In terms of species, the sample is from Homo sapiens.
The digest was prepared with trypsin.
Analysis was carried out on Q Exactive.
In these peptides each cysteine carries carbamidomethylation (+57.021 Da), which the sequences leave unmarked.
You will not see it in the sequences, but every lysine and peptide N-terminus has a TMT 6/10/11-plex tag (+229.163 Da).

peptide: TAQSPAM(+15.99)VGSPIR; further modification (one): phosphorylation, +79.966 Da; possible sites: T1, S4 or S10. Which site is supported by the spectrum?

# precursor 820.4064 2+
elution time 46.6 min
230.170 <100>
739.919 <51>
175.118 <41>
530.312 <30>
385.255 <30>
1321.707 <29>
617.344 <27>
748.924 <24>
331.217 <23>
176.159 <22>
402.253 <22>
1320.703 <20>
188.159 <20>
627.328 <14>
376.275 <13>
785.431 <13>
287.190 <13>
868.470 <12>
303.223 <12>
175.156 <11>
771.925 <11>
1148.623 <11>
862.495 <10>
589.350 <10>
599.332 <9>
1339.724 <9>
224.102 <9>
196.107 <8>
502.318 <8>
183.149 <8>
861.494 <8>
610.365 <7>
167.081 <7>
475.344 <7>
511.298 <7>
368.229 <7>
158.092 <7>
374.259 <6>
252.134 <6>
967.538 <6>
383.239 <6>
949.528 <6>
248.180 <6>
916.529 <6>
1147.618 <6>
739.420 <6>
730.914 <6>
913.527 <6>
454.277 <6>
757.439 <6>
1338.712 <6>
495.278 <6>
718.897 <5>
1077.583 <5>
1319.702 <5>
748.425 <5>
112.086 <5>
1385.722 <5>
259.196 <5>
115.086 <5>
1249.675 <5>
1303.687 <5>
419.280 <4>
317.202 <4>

The modification is on S10: TAQSPAM(+15.99)VGS(+79.97)PIR. The ions b4 at 617.344 and b6 at 785.431 fit S10 and not S4. Modification at S10 explains b1 at 331.217, b3 at 530.312 and b4 at 617.344; modification at T1 does not.

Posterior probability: 99%
Peak identities: 230.170 intact tag, 175.118 y1, 530.312 b3, 385.255 y3, 617.344 b4, 331.217 b1, 402.253 b2, 785.431 b6, 868.470 b7-CH4SO, 303.223 a1, 589.350 a4, 599.332 b4-H2O, 502.318 a3, 610.365 y6-H3PO4, 511.298 y5-H3PO4, 368.229 y3-NH3, 158.092 y1-NH3, 374.259 a2, 967.538 b8-CH4SO, 454.277 y4-H3PO4, 757.439 a6, 112.086 imm R-NH3